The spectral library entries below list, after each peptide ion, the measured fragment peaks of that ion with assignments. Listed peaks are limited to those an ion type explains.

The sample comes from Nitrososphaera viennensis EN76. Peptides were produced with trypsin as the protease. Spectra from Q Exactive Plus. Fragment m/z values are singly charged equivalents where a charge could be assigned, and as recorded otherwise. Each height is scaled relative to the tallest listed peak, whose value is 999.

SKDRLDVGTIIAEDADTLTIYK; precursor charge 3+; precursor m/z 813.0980
201.0863	102	int AE
216.1347	113	b2
423.2591	102	y3
524.3069	210	y4
543.3008	152	b10²⁺
715.3682	112	b6
853.4695	245	y7
924.4996	257	y8
972.5055	583	b9
1039.5300	481	y9
1085.5924	999	b10
1168.5751	681	y10
1239.6061	753	y11
P(correct): 0.99

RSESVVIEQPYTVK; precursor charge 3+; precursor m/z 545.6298
129.1029	62	y1-H2O
147.1129	59	y1
233.1283	41	int PY-CO
246.1812	29	y2
261.1218	48	int PY
344.1607	42	int PYT-H2O
347.2295	41	y3
362.1704	59	int PYT
460.2160	76	b4
531.2887	157	a5
559.2839	744	b5
607.3455	497	y5
630.3569	228	a6
658.3528	999	b6
771.4345	144	b7
864.4384	144	y7
977.5308	66	y8
P(correct): 0.99

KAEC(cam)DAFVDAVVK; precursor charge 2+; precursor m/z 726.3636
101.1079	34	a1
129.1023	999	y1-H2O
130.0863	210	y1-NH3
147.1127	730	y1
200.1393	90	b2
246.1814	499	y2
311.1693	41	b3-H2O
416.2839	151	y4
518.7277	104	b9²⁺
531.3155	63	y5
604.2402	75	b5
822.3445	77	b7
963.5102	54	y9
1036.4436	100	b9
1107.4760	186	b10
1206.5376	246	b11
1323.6042	173	y12
P(correct): 0.99